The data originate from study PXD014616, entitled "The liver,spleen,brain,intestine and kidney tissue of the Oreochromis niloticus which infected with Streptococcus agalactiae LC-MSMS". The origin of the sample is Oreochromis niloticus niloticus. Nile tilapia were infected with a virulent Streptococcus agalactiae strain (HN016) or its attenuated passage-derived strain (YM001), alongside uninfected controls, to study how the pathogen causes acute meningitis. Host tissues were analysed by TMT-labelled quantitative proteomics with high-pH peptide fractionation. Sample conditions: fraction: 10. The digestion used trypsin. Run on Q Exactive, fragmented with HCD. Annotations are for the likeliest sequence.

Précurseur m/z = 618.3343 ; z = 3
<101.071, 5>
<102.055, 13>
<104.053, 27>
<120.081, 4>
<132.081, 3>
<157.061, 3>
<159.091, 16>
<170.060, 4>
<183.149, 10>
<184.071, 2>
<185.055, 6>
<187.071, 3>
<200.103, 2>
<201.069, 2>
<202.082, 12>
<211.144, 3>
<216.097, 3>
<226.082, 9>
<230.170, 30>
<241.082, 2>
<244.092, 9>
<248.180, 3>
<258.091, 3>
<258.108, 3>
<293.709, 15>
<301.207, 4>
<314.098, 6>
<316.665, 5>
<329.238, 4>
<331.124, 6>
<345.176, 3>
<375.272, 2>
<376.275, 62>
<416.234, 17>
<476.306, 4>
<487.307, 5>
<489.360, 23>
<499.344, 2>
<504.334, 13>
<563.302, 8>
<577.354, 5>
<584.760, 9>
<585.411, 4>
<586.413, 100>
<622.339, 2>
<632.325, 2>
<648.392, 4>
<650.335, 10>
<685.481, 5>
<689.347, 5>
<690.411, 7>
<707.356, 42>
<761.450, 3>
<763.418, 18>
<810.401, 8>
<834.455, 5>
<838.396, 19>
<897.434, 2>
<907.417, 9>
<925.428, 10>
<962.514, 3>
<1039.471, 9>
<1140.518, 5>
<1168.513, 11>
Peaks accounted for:
376.28  y1 +K[+229.1629]
489.36  y2 +L
586.41  y3 +P
293.71  y3 2+
685.48  y4 +V
301.21  b1 +[+229.1629]-A
416.23  b2 +D
563.30  b3 +F
650.34  b4 +S
707.36  b5 +G
838.40  b6 +M
925.43  b7 +S
1039.47  b8 +N
1168.51  b9 +E
632.33  b4-H2O
689.35  b5-H2O
907.42  b7-H2O
622.34  a4
810.40  a6
897.43  a7
1140.52  a9
183.15  int(PL-CO)
184.07  int(SN-H2O)
202.08  int(SN)
211.14  int(PL)
216.10  int(NE-CO)
226.08  int(NE-H2O)
244.09  int(NE)
331.12  int(SNE)
102.06  immonium E
104.05  immonium M
120.08  immonium F
230.17  cleaved tag
Call: [+229.1629]-ADFSGMSNEVPLK[+229.1629]
Reliability: 99%
Runners-up: none in contention
Formula: C76[13C]8H135N17[15N]2O25S; Calculated monoisotopic mass: 1851.9806 Da; Precursor mass error: +0.2 ppm; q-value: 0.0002; Protein match: Alpha-1-antitrypsin homolog (LOC100706723, I3IY14); Residues: 330-342; Species: Oreochromis niloticus